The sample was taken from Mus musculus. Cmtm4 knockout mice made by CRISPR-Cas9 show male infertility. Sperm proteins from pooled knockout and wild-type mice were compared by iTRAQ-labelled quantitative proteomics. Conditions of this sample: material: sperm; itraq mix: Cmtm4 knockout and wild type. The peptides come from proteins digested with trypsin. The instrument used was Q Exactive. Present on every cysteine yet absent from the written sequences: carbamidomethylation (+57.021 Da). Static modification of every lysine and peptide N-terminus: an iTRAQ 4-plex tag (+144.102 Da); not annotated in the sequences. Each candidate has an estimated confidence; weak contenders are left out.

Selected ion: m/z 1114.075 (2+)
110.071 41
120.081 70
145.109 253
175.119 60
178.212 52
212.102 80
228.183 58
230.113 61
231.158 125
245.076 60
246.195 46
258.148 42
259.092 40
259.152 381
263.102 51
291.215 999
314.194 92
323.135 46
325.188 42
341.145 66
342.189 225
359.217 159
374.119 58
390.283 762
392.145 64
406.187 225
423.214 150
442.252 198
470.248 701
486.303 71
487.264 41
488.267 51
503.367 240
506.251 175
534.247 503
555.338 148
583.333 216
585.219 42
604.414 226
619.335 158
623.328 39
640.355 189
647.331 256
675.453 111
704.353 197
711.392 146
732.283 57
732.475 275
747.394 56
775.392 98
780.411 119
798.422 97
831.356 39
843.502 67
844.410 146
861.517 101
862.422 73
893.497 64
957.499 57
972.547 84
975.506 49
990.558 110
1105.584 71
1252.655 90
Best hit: NM[Oxidation]QIGASLFDEEGATIVK, 99%
Modifications: oxidation on M2 | Formula: C91[13C]6H159N23[15N]2O32S | Calculated monoisotopic mass: 2226.1446 Da | Intensity explained: 82% | Backbone bonds with an ion: 17 of 17 | Source protein: Phosphoglycerate kinase 2 (Pgk2, P09041) | Neutral mass: 2226.135 Da
Fragment matches: 120.081 = Imm-F, 145.109 = whole tag, 212.102 = internal GAT-H2O, 230.113 = internal GAT, 231.158 = a1+, 245.076 = internal DE, 259.092 = internal EE, 259.152 = b1+, 263.102 = internal FD, 291.215 = y1+, 342.189 = b2-CH4SO+, 374.119 = internal DEE, 390.283 = y2+, 392.145 = internal FDE, 406.187 = b2+, 470.248 = b3-CH4SO+, 503.367 = y3+, 506.251 = a3+, 534.247 = b3+, 583.333 = b4-CH4SO+, 604.414 = y4+, 619.335 = a4+, 640.355 = b5-CH4SO+, 647.331 = b4+, 675.453 = y5+, 704.353 = b5+, 711.392 = b6-CH4SO+, 732.475 = y6+, 747.394 = a6+, 775.392 = b6+, 798.422 = b7-CH4SO+, 843.502 = y7-H2O+, 844.410 = b7-H2O+, 861.517 = y7+, 862.422 = b7+, 957.499 = b8-H2O+, 972.547 = y8-H2O+, 975.506 = b8+, 990.558 = y8+, 1105.584 = y9+, 1252.655 = y10+